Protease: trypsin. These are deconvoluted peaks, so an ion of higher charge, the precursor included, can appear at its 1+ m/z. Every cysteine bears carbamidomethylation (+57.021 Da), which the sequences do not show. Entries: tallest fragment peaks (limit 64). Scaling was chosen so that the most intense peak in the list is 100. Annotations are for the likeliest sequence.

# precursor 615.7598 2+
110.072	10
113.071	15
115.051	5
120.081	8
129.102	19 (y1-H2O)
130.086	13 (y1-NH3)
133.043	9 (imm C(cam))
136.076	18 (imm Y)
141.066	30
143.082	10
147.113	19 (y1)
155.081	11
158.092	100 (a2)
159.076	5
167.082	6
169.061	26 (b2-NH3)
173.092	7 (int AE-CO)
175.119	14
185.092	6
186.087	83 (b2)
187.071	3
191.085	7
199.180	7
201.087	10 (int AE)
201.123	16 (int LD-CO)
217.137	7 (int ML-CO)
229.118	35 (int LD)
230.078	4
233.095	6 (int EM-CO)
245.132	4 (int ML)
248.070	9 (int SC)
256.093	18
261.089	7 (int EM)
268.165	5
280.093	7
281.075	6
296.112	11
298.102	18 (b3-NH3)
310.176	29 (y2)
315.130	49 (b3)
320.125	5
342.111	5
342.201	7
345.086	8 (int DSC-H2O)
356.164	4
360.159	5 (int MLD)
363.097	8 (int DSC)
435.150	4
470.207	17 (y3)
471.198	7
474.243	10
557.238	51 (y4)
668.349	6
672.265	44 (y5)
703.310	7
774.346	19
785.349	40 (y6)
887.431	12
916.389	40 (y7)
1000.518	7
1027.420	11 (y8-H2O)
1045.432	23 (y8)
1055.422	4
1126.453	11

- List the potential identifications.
  1. NAEMLDSCYK [0.99]

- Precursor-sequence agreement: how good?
  The error is -0.5 ppm, given a calculated m/z of 615.7601.

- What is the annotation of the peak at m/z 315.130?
  At m/z 315.130: b3, corresponding to the first 3 residues (NAE), charge 1+.

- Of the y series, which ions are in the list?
  y1, y2, y3, y4, y5, y6, y7 and y8.

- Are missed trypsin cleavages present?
  There are none.